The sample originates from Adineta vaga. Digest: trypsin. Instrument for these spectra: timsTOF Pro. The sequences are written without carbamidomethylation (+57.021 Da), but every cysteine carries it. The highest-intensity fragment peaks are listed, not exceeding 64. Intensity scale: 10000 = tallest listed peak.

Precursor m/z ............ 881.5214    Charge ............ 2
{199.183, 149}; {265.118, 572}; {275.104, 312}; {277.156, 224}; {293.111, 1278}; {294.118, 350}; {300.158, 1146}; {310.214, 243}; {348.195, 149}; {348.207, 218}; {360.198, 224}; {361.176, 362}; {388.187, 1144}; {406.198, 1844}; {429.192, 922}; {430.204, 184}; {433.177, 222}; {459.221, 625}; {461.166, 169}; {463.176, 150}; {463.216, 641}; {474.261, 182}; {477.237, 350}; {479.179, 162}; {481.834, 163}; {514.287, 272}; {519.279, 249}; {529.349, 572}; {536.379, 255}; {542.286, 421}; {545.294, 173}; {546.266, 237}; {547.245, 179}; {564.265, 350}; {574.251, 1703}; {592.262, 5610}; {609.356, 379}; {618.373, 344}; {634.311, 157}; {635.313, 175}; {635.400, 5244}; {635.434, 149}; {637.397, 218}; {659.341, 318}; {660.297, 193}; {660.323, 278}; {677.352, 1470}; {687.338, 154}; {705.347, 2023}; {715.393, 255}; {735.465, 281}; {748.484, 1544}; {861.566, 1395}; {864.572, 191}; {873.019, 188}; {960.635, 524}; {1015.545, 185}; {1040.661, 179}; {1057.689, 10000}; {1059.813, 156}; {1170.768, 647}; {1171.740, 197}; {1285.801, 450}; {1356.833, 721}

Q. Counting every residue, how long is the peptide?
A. 15 residues in total.

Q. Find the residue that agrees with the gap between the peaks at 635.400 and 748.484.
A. Between the peaks lies a gap of 113.084, matching leucine or isoleucine (L/I), for which the residue mass is 113.084.

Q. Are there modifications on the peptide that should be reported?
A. No, nothing to report.

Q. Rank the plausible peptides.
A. EYIADIPVLIPHIIR
Est. probability: 0.99
Alternatives: none found

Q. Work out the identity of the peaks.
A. 265.118 [a(2)], 275.104 [b(2)-18], 277.156 [int. YI], 293.111 [b(2)], 300.158 [int. IAD], 310.214 [int. IPV], 348.195 [int. YIA], 388.187 [b(3)-18], 406.198 [b(3)], 459.221 [b(4)-18], 463.216 [int. YIAD], 477.237 [b(4)], 529.349 [y(9)(2+)], 564.265 [a(5)], 574.251 [b(5)-18], 592.262 [b(5)], 618.373 [y(5)-17], 635.400 [y(5)], 677.352 [a(6)], 687.338 [b(6)-18], 705.347 [b(6)], 735.465 [y(13)(2+)], 748.484 [y(6)], 861.566 [y(7)], 960.635 [y(8)], 1040.661 [y(9)-17], 1057.689 [y(9)], 1170.768 [y(10)], 1285.801 [y(11)], 1356.833 [y(12)]